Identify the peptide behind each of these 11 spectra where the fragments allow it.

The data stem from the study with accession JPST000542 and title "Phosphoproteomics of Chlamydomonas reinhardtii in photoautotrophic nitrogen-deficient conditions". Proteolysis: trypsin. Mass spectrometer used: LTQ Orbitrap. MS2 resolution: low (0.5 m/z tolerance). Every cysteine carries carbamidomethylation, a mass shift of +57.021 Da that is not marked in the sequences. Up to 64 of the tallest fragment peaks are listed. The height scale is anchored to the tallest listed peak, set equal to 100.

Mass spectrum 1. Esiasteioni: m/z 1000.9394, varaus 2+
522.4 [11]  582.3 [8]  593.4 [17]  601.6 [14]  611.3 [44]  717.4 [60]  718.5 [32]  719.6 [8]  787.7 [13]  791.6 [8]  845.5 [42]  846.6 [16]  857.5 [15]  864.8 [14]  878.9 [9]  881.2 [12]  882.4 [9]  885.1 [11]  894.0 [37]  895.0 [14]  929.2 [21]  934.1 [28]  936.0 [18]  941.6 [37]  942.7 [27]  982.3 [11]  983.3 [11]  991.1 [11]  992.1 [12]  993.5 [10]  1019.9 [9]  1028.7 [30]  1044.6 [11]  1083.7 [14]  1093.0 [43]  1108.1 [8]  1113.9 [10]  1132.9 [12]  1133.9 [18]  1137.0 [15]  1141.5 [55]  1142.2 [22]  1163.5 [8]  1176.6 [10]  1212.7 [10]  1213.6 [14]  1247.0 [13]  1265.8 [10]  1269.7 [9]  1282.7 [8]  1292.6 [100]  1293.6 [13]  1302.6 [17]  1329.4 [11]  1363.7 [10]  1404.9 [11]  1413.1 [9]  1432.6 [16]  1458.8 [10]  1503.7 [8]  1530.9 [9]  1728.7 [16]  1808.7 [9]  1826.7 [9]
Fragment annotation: 601.6 is y5, 787.7 is y7 +GE, 941.6 is y9 +PG, 1292.6 is y12 +PSS[Phospho], 1363.7 is y13 +A, 1530.9 is y14 +S[Phospho], 1826.7 is b19, 1265.8 is y13-H3PO4, 1432.6 is y14-H3PO4, 1503.7 is y15-H3PO4, 845.5 is y17-H3PO4 2+, 881.2 is y18-H3PO4 2+, 611.3 is b8-H3PO4, 1302.6 is b15-H3PO4, 1728.7 is b19-H3PO4, 1808.7 is b19-H2O, 992.1 is precursor-H2O 2+, 942.7 is y9 isotope, 1293.6 is y12 isotope
Putative IDs:
- AAASVAS[Phospho]APSS[Phospho]PGGELEALR	55%
- AAASVAS[Phospho]APS[Phospho]SPGGELEALR	25%
- AAAS[Phospho]VASAPSS[Phospho]PGGELEALR	10%
- AAAS[Phospho]VASAPS[Phospho]SPGGELEALR	5%
Measured neutral mass: 1999.864 Da

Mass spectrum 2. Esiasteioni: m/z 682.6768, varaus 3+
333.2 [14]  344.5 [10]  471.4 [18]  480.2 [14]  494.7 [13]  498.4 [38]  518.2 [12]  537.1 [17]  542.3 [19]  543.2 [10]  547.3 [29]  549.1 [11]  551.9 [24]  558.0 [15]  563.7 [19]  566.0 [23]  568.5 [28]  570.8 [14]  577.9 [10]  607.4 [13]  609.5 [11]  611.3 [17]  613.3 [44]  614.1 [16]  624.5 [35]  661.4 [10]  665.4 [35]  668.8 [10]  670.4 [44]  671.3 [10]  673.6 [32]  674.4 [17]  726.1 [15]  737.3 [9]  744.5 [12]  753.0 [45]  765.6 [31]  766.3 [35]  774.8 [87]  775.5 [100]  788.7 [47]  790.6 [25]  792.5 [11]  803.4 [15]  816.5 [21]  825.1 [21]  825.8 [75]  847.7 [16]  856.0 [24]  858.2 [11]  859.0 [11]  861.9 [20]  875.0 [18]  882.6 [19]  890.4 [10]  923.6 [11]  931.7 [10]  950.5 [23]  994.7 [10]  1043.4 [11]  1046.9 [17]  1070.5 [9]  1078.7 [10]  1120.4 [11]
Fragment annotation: 471.4 is y5, 542.3 is y6 +A, 670.4 is y8 +GA, 577.9 is y12 2+, 774.8 is y16 2+, 825.8 is y17 2+ +T, 875.0 is y18 2+ +V, 931.7 is y19 2+ +L, 498.4 is b5, 753.0 is b15 2+, 788.7 is b16 2+ +A, 950.5 is b20 2+, 882.6 is y19-H3PO4 2+, 480.2 is b5-H2O, 613.3 is y7 or y13 2+, 726.1 is y16-H3PO4 2+ or y15 2+, 671.3 is y8 isotope
Putative IDs:
- ALLVTPPEAT[Phospho]SESGAAPAGVK	55%
- ALLVTPPEATS[Phospho]ESGAAPAGVK	30%
- ALLVTPPEATSES[Phospho]GAAPAGVK	10%
Measured neutral mass: 2045.009 Da

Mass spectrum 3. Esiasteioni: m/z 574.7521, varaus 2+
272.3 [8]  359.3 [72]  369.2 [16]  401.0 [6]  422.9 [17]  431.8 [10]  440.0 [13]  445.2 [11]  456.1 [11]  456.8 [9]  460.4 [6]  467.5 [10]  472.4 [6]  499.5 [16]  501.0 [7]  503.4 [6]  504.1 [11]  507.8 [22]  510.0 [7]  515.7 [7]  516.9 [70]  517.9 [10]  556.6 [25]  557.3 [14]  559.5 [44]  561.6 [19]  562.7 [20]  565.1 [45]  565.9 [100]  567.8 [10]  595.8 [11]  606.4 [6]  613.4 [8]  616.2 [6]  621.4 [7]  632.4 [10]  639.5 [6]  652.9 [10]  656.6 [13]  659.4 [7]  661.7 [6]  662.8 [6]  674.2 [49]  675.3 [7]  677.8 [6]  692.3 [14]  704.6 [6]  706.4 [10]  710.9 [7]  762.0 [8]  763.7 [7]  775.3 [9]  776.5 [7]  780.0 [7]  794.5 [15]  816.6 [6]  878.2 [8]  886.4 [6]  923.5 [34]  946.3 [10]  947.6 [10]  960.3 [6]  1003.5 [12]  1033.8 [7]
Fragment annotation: 359.3 is y3 +PSR, 472.4 is y4 +L, 559.5 is y5 +S, 706.4 is y6 +F, 960.3 is y8 +S[Phospho]S, 775.3 is y7-H2O, 431.8 is y8-H3PO4 2+, 692.3 is b7-H3PO4, 565.9 is precursor-H2O 2+
Putative IDs:
- STS[Phospho]SFSLPSR	40%
- STSS[Phospho]FSLPSR	30%
- S[Phospho]TSSFSLPSR	15%
- ST[Phospho]SSFSLPSR	5%
Measured neutral mass: 1147.490 Da

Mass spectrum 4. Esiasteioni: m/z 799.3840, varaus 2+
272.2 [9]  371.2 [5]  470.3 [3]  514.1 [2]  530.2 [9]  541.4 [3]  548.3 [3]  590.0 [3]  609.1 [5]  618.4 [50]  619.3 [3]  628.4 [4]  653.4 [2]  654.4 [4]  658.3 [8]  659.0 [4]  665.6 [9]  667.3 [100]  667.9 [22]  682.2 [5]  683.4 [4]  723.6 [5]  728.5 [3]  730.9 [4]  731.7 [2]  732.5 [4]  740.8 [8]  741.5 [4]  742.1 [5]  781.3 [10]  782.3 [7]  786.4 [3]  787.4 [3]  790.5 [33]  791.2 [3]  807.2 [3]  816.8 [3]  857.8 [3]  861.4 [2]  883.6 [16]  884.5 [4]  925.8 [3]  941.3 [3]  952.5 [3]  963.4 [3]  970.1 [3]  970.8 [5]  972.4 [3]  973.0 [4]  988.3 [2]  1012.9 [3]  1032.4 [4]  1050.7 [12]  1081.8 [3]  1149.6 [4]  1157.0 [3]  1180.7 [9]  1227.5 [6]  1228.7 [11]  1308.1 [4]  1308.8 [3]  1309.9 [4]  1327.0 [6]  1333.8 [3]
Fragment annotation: 272.2 is y2 +PR, 371.2 is y3 +V, 470.3 is y4 +V, 541.4 is y5 +A, 628.4 is y6 +S, 786.4 is y8 +SA, 883.6 is y9 +P, 1050.7 is y10 +S[Phospho], 1149.6 is y11 +V, 1333.8 is y13 +PS, 667.3 is y13 2+, 548.3 is b5, 1227.5 is b12, 618.4 is y13-H3PO4 2+, 658.3 is y13-H2O 2+, 530.2 is b5-H2O, 1228.7 is b13-H3PO4, 1308.8 is b13-H2O, 790.5 is precursor-H2O 2+, 884.5 is y9 isotope
Putative IDs:
- YTPSVS[Phospho]PSASAVVPR	98%
Mods: phosphorylation on S6
Measured neutral mass: 1596.753 Da

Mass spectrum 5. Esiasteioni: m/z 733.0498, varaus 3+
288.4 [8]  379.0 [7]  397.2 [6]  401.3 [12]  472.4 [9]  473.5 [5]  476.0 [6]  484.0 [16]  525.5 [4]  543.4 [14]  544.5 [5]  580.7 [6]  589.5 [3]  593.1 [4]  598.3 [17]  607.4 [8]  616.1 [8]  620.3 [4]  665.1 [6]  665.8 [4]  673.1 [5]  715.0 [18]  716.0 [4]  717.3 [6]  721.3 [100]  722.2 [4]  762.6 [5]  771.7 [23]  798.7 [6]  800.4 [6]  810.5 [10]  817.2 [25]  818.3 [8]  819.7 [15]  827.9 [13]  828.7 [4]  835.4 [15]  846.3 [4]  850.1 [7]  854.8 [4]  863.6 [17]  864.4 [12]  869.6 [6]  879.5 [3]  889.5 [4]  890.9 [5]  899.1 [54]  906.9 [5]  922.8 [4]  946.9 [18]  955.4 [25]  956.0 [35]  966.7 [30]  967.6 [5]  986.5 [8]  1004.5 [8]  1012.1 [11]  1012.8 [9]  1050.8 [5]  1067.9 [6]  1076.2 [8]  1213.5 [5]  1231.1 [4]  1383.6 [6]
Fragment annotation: 288.4 is y2 +LR, 401.3 is y3 +L, 472.4 is y4 +A, 543.4 is y5 +A, 798.7 is y8 +AAL, 869.6 is y9 +A, 966.7 is y10 +P, 484.0 is y10 2+, 620.3 is b6, 835.4 is b9 +GGT, 665.1 is b14 2+, 771.7 is b17 2+ +AAA, 827.9 is b18 2+ +L, 863.6 is b19 2+ +A, 899.1 is b20 2+ +A, 955.4 is b21 2+ +L, 1012.1 is b22 2+ +L, 673.1 is y14-H2O 2+, 717.3 is b8-NH3, 607.4 is b13-H2O 2+, 850.1 is b20-H3PO4 2+, 544.5 is y5 isotope, 967.6 is y10 isotope
Putative IDs:
- QPS[Phospho]LGGGGTPPTTPAAALAALLR	90%
- QPSLGGGGT[Phospho]PPTTPAAALAALLR	5%
Mods: phosphorylation on S3
Measured neutral mass: 2196.128 Da

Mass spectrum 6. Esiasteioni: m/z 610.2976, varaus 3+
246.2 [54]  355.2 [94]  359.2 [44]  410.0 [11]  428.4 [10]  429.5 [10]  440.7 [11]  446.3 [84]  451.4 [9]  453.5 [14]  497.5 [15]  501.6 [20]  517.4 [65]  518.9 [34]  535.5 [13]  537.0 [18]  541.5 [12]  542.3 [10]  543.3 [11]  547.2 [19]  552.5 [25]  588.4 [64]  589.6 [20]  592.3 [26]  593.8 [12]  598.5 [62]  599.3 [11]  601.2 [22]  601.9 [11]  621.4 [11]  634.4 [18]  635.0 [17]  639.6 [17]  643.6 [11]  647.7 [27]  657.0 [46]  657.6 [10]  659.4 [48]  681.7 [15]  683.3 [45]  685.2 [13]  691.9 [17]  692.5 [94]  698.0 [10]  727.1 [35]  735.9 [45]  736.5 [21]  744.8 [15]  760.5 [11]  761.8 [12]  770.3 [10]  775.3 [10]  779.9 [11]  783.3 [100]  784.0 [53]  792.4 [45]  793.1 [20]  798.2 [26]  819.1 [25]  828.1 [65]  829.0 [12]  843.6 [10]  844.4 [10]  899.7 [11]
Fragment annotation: 246.2 is y2 +AR, 359.2 is y3 +L, 446.3 is y4 +S, 517.4 is y5 +A, 588.4 is y6 +A, 659.4 is y7 +A, 760.5 is y8 +T, 535.5 is b10 2+, 657.0 is b13 2+ +TAA, 692.5 is b14 2+ +A, 735.9 is b15 2+ +S, 792.4 is b16 2+ +L, 828.1 is b17 2+ +A, 537.0 is b11-H3PO4 2+, 643.6 is b14-H3PO4 2+, 683.3 is b14-H2O 2+, 727.1 is b15-H2O 2+, 543.3 is a5, 685.2 is b6 or y14-H2O 2+, 589.6 is y6 isotope
Putative IDs:
- S[Phospho]SSTQNLTGLTAAASLAR	30%
- SS[Phospho]STQNLTGLTAAASLAR	25%
- SSS[Phospho]TQNLTGLTAAASLAR	25%
- SSST[Phospho]QNLTGLTAAASLAR	15%
Measured neutral mass: 1827.871 Da

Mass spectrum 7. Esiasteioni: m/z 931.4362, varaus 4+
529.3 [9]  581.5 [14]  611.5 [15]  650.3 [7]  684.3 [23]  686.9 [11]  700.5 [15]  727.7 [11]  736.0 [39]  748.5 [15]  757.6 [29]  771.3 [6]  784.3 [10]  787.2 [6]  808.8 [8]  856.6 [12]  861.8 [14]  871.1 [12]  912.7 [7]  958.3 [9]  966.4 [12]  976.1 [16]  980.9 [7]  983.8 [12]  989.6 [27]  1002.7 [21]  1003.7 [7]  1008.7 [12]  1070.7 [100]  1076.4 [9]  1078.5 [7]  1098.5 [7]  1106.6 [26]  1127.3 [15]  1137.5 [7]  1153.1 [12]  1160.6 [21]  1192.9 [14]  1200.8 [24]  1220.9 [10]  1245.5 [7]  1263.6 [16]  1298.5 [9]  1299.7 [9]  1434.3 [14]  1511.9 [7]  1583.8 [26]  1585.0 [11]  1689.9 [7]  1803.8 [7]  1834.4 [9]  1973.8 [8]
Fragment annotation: 700.5 is y7, 757.6 is y8 +G, 856.6 is y9 +V, 1511.9 is y16, 1070.7 is y22 2+, 1127.3 is y23 2+ +L, 1200.8 is y24 2+ +F, 736.0 is b15 2+, 1583.8 is b16 +L, 1106.6 is b22 2+, 1434.3 is b29 2+, 771.3 is b9-H2O, 1076.4 is b12-H2O, 686.9 is b15-H3PO4 2+, 1220.9 is b26-H3PO4 2+, 529.3 is y11 2+ or y5-NH3, 1585.0 is b16 isotope
Putative IDs:
- [Gln->pyro-Glu]-QGGS[Phospho]GKPGGASM[Oxidation]DNFLPDDSTLGLVGESLVGGPATLNK	45%
- [Gln->pyro-Glu]-QGGSGKPGGAS[Phospho]M[Oxidation]DNFLPDDSTLGLVGESLVGGPATLNK	40%
Measured neutral mass: 3721.716 Da

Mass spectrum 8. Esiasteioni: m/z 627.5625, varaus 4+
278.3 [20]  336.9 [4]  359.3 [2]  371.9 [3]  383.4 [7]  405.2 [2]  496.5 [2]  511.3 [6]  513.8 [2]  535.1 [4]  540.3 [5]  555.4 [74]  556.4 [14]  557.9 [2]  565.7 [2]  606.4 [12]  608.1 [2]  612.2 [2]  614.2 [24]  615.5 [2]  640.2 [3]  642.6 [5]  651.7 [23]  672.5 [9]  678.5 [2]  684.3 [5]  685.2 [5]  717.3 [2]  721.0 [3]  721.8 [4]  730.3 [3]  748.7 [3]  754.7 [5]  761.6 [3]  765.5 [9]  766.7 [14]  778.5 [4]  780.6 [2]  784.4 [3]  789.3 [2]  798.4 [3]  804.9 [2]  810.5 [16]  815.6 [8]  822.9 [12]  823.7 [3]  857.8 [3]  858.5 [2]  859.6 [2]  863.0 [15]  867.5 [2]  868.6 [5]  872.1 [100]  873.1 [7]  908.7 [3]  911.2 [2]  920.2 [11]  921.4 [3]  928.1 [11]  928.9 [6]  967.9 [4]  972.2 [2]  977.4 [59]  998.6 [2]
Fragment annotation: 555.4 is y5, 278.3 is y5 2+, 765.5 is y7 +PL, 998.6 is y19 2+, 640.2 is b9, 872.1 is b19 2+, 920.2 is b20 2+ +P, 977.4 is b21 2+ +L, 822.9 is b19-H3PO4 2+, 863.0 is b19-H2O 2+, 928.1 is b21-H3PO4 2+, 766.7 is b17 2+ or b18-H3PO4 2+, 556.4 is y5 isotope
Putative IDs:
- AAGPASGGATAST[Phospho]DEHAPLPLPVLAR	40%
- AAGPASGGATAS[Phospho]TDEHAPLPLPVLAR	25%
- AAGPASGGAT[Phospho]ASTDEHAPLPLPVLAR	25%
- AAGPAS[Phospho]GGATASTDEHAPLPLPVLAR	10%
Measured neutral mass: 2506.221 Da

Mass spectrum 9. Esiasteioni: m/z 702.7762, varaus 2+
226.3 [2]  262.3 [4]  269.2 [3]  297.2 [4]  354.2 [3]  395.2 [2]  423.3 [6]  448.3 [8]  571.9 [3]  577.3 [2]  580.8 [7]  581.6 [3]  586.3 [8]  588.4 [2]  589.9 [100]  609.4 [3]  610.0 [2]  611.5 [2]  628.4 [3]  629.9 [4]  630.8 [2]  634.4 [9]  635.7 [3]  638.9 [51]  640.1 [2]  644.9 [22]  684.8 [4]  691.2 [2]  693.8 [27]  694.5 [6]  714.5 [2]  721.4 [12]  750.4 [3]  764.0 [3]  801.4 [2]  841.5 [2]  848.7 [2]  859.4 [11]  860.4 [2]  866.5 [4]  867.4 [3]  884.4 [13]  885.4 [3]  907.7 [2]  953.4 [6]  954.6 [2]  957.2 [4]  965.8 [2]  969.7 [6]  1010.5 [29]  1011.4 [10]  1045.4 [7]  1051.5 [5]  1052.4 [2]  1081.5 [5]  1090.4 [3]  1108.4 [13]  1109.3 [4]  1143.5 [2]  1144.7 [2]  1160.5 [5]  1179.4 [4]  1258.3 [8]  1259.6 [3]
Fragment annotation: 262.3 is y2 +DK, 448.3 is y3 +W, 577.3 is y4 +E, 634.4 is y5 +G, 721.4 is y6 +S, 884.4 is y7 +Y, 1051.5 is y8 +S[Phospho], 1108.4 is y9 +G, 1179.4 is y10 +A, 638.9 is y11 2+ +P, 297.2 is b4, 354.2 is b5 +G, 1143.5 is b11, 866.5 is y7-H2O, 953.4 is y8-H3PO4, 1010.5 is y9-H3PO4, 1090.4 is y9-H2O, 1081.5 is y10-H3PO4, 1259.6 is y11-NH3, 589.9 is y11-H3PO4 2+, 423.3 is b6-H3PO4, 586.3 is b7-H3PO4, 859.4 is b10-H3PO4, 1045.4 is b11-H3PO4, 1160.5 is b12-H3PO4, 269.2 is a4, 693.8 is precursor-H2O 2+, 860.4 is b10-H3PO4 isotope, 885.4 is y7 isotope, 954.6 is y8-H3PO4 isotope, 1011.4 is y9-H3PO4 isotope, 1052.4 is y8 isotope, 1109.3 is y9 isotope
Putative IDs:
- AGPAGS[Phospho]YSGEWDK	95%
Mods: phosphorylation on S6
Measured neutral mass: 1403.538 Da

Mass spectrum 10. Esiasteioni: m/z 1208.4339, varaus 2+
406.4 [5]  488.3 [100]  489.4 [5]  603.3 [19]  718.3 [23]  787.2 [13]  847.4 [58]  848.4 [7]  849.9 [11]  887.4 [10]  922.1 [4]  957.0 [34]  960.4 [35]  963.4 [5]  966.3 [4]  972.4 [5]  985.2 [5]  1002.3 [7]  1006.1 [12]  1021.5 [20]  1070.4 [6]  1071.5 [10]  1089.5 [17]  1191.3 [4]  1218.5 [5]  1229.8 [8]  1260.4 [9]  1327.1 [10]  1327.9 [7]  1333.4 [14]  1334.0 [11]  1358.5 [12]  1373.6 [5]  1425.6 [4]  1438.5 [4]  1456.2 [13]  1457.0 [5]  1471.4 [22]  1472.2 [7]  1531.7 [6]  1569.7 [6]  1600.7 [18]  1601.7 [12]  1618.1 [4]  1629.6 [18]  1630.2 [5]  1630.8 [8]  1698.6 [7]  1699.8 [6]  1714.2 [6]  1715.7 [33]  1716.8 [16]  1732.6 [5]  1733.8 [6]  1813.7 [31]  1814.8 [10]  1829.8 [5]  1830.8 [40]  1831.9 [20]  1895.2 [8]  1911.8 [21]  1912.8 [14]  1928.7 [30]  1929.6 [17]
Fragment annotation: 488.3 is y4, 603.3 is y5 +D, 718.3 is y6 +D, 847.4 is y7 +E, 960.4 is y8 +L, 1089.5 is y9 +E, 1218.5 is y10 +E, 1333.4 is y11 +D, 1629.6 is y13 +S[Phospho]E, 1911.8 is y15 +S[Phospho]D, 1006.1 is y16 2+ +V, 1070.4 is y17 2+ +E, 406.4 is b3 +IYE, 787.2 is b6 +VS[Phospho]D, 1569.7 is b12, 1698.6 is b13 +E, 1928.7 is b15 +DD, 1071.5 is y9-H2O, 1531.7 is y13-H3PO4, 1021.5 is y17-H3PO4 2+, 985.2 is b8-H3PO4, 1358.5 is b11-H3PO4, 1438.5 is b11-H2O, 1471.4 is b12-H3PO4, 1600.7 is b13-H3PO4, 1715.7 is b14-H3PO4, 1830.8 is b15-H3PO4, 1813.7 is b14 or y15-H3PO4, 489.4 is y4 isotope, 848.4 is y7 isotope, 1601.7 is b13-H3PO4 isotope, 1716.8 is b14-H3PO4 isotope, 1831.9 is b15-H3PO4 isotope, 1929.6 is b15 isotope
Putative IDs:
- IYEVS[Phospho]DS[Phospho]EDEELEDDPSER	95%
Mods: phosphorylation on S5 and phosphorylation on S7
Measured neutral mass: 2414.853 Da

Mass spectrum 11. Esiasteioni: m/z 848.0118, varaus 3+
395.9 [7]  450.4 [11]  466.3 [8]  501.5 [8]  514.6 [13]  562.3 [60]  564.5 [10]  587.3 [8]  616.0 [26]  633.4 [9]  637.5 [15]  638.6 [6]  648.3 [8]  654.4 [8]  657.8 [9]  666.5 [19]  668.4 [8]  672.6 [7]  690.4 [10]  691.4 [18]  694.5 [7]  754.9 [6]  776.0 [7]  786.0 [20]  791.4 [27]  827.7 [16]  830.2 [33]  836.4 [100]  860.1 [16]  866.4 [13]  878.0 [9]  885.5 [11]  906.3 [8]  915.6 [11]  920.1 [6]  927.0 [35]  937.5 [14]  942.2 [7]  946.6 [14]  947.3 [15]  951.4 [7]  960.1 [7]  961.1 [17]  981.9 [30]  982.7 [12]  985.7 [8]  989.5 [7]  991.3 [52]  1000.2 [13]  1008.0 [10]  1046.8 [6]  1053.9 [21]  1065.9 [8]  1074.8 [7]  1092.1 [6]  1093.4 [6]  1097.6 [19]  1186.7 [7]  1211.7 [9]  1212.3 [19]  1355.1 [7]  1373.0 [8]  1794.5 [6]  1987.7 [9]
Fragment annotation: 562.3 is y5, 633.4 is y6 +A, 690.4 is y7 +G, 791.4 is y8 +T, 1046.8 is y23 2+, 450.4 is b5, 668.4 is b7 +M[Oxidation]A, 1093.4 is b12, 927.0 is b21 2+, 991.3 is b23 2+ +GA, 989.5 is y11-NH3, 637.5 is b14-H2O 2+, 691.4 is b16-H3PO4 2+, 827.7 is b20-H3PO4 2+, 878.0 is b21-H3PO4 2+, 906.3 is b22-H3PO4 2+, 946.6 is b22-H2O 2+, 942.2 is b23-H3PO4 2+, 981.9 is b23-H2O 2+, 951.4 is a10
Putative IDs:
- FSTGGM[Oxidation]AS[Phospho]GSGGPTTSGGSATGAPNM[Oxidation]GK	20%
- FSTGGM[Oxidation]ASGSGGPTTS[Phospho]GGSATGAPNM[Oxidation]GK	20%
- FSTGGM[Oxidation]ASGSGGPTTSGGS[Phospho]ATGAPNM[Oxidation]GK	15%
- FSTGGM[Oxidation]ASGS[Phospho]GGPTTSGGSATGAPNM[Oxidation]GK	15%
- none of these	30%
Measured neutral mass: 2541.014 Da